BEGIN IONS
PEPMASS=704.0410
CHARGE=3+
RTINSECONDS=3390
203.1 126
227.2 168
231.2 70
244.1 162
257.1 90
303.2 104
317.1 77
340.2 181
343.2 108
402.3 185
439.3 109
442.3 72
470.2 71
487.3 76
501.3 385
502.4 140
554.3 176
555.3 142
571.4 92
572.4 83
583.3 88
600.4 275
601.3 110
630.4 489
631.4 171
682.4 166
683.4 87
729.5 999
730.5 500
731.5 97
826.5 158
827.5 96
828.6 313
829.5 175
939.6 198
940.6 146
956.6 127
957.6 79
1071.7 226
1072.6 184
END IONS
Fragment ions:
m/z 303.2: y2 +QR
m/z 402.3: y3 +V
m/z 501.3: y4 +V
m/z 630.4: y5 +E
m/z 729.5: y6 +V
m/z 828.6: y7 +V
m/z 957.6: y8 +Q(+0.98)
m/z 231.2: b2 +VM
m/z 487.3: b5 +GQA
m/z 600.4: b6 +L
m/z 826.5: b8 +PE
m/z 939.6: b9 +L
m/z 583.3: b6-NH3
m/z 682.4: b13-H2O(2+)
m/z 203.1: a2
m/z 502.4: y4+i
m/z 601.3: b6+i
m/z 631.4: y5+i
m/z 730.5: y6+i
m/z 827.5: b8+i
m/z 829.5: y7+i
Proposed peptide: VMGQALPELVDQ(+0.98)VVEVVQR, highly likely
Formula: C92H156N24O30S
Calculated monoisotopic mass: 2109.1140 Da
Precursor mass error: -6.1 ppm
Bonds covered: 12 of 18
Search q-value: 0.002
Neutral mass: 2109.101 Da

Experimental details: The digestion used trypsin. The technique used to fragment the peptides was HCD. Fragment tolerance: 0.5 m/z.